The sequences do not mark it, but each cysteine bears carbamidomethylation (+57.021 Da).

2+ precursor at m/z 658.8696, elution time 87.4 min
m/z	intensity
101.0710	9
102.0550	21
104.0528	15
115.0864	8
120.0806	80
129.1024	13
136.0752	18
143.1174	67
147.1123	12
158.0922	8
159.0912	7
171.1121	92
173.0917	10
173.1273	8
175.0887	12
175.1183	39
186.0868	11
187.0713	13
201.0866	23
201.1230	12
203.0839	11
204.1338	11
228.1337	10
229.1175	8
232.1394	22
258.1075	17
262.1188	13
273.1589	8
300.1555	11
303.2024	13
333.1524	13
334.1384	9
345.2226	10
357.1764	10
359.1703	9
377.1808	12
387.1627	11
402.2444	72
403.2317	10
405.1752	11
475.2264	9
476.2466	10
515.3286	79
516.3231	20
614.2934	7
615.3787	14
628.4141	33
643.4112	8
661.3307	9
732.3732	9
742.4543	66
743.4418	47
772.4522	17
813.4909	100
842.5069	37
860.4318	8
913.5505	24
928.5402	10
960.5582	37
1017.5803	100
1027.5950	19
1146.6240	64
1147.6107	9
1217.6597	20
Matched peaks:
ion	m/z
y1	175.12
y2	232.14
y3	345.22
y4	402.24
y5	515.33
y6	628.41
y7	742.45
y8	813.49
y9	960.56
y10	1017.58
y11	1146.62
y12	1217.66
b2	171.11
b3	300.16
b4	357.18
y1-NH3	158.09
a2	143.12
AE-CO internal	173.09
AN internal	186.09
EG internal	187.07
AE internal	201.09
NI internal	228.13
AEG internal	258.11
FAN internal	333.15
EGF internal	334.14
AEGF internal	405.18
E immonium	102.06
F immonium	120.08
Top hit: VAEGFANILGLGR (confident)
PTMs: none; Formula: C59H97N17O17; Theoretical neutral mass: 1315.7248 Da; Error: -0.1 ppm; Explained intensity: 69%; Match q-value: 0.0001; From protein: magnesium chelatase (AXG93_2210s1010, A0A176VWT1); Protein positions: 1100-1112; Residues whose order the peaks leave open: none

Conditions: Material from Marchantia polymorpha was analysed. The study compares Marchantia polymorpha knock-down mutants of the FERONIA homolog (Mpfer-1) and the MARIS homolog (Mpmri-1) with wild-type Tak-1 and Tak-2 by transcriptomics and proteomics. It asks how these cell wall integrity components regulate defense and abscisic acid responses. Sample details: run type: fraction series; material: thallus with rhizoids; pooled conditions: Tak-1, Tak-2, Mpfer-1, Mpmri-1; extract: strong cation exchange fractionation; fraction: SCX fraction 7. Protease used: trypsin. MS/MS on Q Exactive Plus, fragmentation by HCD.